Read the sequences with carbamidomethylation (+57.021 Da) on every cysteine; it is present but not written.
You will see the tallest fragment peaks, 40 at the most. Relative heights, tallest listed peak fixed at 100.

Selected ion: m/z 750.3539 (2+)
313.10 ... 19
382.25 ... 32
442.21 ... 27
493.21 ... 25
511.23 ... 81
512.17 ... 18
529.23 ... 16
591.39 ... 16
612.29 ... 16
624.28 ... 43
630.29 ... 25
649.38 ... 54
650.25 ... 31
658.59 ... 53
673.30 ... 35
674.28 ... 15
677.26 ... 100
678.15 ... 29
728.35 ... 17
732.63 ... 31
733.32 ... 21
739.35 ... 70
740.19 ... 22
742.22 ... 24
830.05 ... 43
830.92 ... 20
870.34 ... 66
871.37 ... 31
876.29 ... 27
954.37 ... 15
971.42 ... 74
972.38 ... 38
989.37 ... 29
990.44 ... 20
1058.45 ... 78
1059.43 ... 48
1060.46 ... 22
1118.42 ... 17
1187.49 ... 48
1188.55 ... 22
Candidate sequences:
1. LAQESTMDIENDK(+6) 0.99
Mods: a heavy SILAC label on K13 | Molecular formula: C54[13C]6H100N16O26S | Theoretical neutral mass: 1498.6917 Da | Mass error: +1.1 ppm | Bonds covered: 9 of 12 | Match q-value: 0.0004
Labelled peaks:
382.25: y(3)
511.23: y(4)
624.28: y(5)
739.35: y(6)
870.34: y(7)
971.42: y(8)
1058.45: y(9)
1187.49: y(10)
658.59: y(11)++
313.10: b(3)
442.21: b(4)
529.23: b(5)
630.29: b(6)
876.29: b(8)
989.37: b(9)
1118.42: b(10)
493.21: y(4)-H2O
954.37: y(8)-NH3
612.29: b(6)-H2O
733.32: a(7)
740.19: y(6) 13C
871.37: y(7) 13C
972.38: y(8) 13C
990.44: b(9) 13C
1059.43: y(9) 13C
1188.55: y(10) 13C

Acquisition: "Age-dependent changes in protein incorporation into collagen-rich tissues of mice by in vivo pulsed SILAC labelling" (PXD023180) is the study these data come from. The biological source of the sample is Mus musculus. Recorded for this sample: treatment: pulsed SILAC heavy lysine diet. Digestion enzyme: trypsin. Fragmentation = CID. Low-resolution MS/MS; allow 0.5 m/z on fragment masses.